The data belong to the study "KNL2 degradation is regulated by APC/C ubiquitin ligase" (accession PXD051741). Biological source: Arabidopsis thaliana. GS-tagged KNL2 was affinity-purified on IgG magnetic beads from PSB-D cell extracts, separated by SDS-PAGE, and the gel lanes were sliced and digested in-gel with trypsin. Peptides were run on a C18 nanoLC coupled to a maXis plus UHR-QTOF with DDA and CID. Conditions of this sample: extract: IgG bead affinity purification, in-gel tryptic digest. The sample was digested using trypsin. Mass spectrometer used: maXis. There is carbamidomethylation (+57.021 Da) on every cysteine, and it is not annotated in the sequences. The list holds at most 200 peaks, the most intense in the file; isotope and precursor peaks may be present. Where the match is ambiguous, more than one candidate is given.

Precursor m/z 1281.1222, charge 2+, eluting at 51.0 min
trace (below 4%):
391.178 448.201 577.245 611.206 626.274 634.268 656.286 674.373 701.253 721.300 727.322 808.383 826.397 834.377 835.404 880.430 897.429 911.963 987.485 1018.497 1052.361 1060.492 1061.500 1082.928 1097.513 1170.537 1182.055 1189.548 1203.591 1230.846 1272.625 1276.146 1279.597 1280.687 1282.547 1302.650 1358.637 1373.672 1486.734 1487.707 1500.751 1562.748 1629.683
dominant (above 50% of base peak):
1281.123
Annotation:
y_3	391.178
y_4	448.201
y_5	577.245
y_6	634.268
y_7	721.300
y_8	834.377
y_10	1018.497
y_12	1203.591
y_13	1302.650
y_14	1373.672
b_6	656.286
b_7	727.322
b_8	826.397
b_9	897.429
b_10	1060.492
b_14	1358.637
b_15	1486.734
b_8-H2O	808.383
b_12-H2O	1170.537
prec-NH3(2+)	1272.625
prec(2+)	1281.123
Assignment: SINPDEAVAYGAAVQGAILSGEGN(deam)EK (more likely than not)